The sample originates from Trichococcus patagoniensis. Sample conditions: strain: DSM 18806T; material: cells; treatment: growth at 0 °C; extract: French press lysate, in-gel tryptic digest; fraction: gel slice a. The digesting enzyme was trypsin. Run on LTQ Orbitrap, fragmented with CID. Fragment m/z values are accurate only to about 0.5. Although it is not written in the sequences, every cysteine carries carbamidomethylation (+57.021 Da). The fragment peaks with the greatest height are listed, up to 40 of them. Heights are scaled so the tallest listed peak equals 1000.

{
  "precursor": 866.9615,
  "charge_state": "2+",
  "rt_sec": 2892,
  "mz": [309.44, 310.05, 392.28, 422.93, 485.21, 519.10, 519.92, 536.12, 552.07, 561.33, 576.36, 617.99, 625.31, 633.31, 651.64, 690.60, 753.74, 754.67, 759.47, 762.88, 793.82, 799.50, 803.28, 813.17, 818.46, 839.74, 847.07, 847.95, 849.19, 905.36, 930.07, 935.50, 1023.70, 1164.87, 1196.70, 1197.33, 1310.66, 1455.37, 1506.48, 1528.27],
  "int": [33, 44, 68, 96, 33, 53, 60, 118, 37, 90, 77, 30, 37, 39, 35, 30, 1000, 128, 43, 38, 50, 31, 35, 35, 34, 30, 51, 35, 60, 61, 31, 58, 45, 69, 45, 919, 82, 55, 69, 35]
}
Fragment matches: 422.93 b4 or y3-H2O | 536.12 b5 | 552.07 y4-NH3 | 633.31 b6 | 753.74 y13^2+ | 1197.33 y10 | 1310.66 y11 | 1455.37 b13 | 1506.48 y13
Peptide matches:
1. ILPVIPAEEAMQYMK | strong, 90%
Formula: C79H129N17O22S2; Error: +8.4 ppm; Matched intensity: 62%; Bonds covered: 5 of 14; Species: Trichococcus patagoniensis